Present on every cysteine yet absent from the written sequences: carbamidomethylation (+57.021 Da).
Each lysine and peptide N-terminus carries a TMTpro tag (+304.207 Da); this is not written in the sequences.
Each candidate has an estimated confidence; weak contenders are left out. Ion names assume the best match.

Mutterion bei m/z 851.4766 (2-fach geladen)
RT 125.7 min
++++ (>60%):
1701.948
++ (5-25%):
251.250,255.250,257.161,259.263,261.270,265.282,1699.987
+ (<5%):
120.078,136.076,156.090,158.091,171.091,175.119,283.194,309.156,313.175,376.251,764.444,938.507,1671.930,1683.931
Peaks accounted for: 175.119 y1+, 938.507 y8+, 376.251 b1+, 764.444 b5+, 158.091 y1-NH3+, 257.161 y2-NH3+, 1701.948 precursor+, 120.078 imm(F), 136.076 imm(Y)
Proposed peptides:
1. ALTSSPGIFSYVR, 0.90
Mods: only the fixed ones | Elemental formula: C72[13C]7H125N17[15N]2O22 | Monoisotopic mass: 1700.9422 Da | Error: -2.1 ppm | Intensity explained: 53% | Bonds covered: 3 of 12 | Neutral mass: 1700.939 Da | Residues whose order the peaks leave open: L2-S5, P6-V12

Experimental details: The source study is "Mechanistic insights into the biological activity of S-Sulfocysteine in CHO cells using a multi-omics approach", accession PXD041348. The sample was prepared from Cricetulus griseus. The study examines how S-sulfocysteine, a cysteine derivative used in feeds, is taken up and metabolized by antibody-producing CHO-K1 GS cells during a fed-batch process. Cells fed cysteine or S-sulfocysteine were sampled over culture days for metabolomics and TMT-based proteomics. These runs are high-pH fractions of one TMT-multiplexed day-10 proteome sample. Digestion: trypsin. Spectrometer: timsTOF Pro.